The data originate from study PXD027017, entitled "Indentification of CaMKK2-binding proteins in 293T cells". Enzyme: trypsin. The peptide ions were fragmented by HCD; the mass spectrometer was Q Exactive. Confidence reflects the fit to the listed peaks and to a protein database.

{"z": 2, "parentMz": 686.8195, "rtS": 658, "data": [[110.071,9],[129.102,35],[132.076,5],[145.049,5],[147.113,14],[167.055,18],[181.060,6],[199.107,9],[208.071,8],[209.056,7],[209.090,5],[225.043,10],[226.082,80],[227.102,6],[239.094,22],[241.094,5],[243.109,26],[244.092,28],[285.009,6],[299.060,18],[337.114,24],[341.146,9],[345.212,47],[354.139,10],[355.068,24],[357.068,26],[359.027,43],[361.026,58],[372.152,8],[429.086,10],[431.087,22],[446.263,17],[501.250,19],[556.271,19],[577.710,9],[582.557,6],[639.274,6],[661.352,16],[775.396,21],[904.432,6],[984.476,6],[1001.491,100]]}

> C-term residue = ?
K, lysine.

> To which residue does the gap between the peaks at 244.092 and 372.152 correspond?
A residue mass of 128.059, that of glutamine (Q), matches the observed gap of 128.060.

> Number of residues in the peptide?
Residues: 12.

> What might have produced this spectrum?
1) ENQPENSQTPTK, probability 99%

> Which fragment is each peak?
- 129.102: y1-H2O
- 147.113: y1
- 199.107: internal-TP
- 209.090: internal-PE-H2O
- 226.082: b2-H2O
- 227.102: internal-PE
- 243.109: internal-NQ
- 244.092: b2
- 341.146: internal-PEN
- 345.212: y3
- 354.139: b3-H2O
- 372.152: b3
- 446.263: y4
- 501.250: y9(2+)
- 556.271: y10-H2O(2+)
- 661.352: y6
- 775.396: y7
- 904.432: y8
- 1001.491: y9

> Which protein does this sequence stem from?
Cell division cycle protein 20 homolog (CDC20, Q12834), residues 98 to 109.

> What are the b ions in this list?
b2 and b3.

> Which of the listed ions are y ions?
y1, y3, y4, y6, y7, y8 and y9.

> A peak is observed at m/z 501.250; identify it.
Identity of m/z 501.250: y9(2+) - the last 9 residues (PENSQTPTK), charge 2+.